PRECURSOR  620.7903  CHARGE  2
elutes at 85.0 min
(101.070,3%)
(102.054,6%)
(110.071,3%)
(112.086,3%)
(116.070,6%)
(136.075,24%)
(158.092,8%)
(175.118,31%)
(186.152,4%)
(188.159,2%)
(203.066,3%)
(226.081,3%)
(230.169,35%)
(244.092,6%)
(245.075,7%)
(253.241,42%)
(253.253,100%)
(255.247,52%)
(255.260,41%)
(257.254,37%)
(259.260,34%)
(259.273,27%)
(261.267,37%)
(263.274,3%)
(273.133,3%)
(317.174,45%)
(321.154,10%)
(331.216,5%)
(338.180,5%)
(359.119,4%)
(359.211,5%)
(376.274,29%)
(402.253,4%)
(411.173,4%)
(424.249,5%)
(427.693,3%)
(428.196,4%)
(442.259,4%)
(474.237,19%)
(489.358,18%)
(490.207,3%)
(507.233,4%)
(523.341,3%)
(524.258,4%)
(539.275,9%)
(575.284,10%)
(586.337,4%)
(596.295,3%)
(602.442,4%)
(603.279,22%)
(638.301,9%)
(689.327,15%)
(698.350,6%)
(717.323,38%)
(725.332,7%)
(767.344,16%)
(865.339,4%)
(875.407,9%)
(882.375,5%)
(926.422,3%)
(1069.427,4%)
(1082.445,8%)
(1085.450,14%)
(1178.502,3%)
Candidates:
- (tmt)-EDENWYR (prob. 99%)
PTMs: a TMT 6/10/11-plex tag on the N-terminus
Calculated mass: 1239.5723 Da
Intensity explained: 32%
Backbone bonds with an ion: 6 of 6
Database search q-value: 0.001
Species: Mytilus galloprovincialis
Measured neutral mass: 1239.566 Da
Order not fixed by the main ion series: none
Assignments: 717.32 [b4], 230.17 [intact tag], 175.12 [y1], 136.08 [immonium Y], 603.28 [b3], 474.24 [b2], 767.34 [y5], 689.33 [a4], 575.28 [a3], 321.15 [y2-NH3], 638.30 [y4], 158.09 [y1-NH3], 102.05 [immonium E], 882.38 [y6], 359.21 [b1], 338.18 [y2], 331.22 [a1], 524.26 [y3], 865.34 [y6-NH3], 507.23 [y3-NH3], 359.12 [int(DEN)], 112.09 [immonium R-NH3]

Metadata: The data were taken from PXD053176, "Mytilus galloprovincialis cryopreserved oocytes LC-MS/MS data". In terms of species, the sample is from Mytilus galloprovincialis. Conditions of this sample: material: oocytes; multiplexed conditions: seawater control, DMSO 1.5 M, ethylene glycol 1.5 M, each cryoprotectant with flash freezing or monitored slow freezing; fraction: 1. Digestion: trypsin. Note that the instrument was LTQ Orbitrap Elite.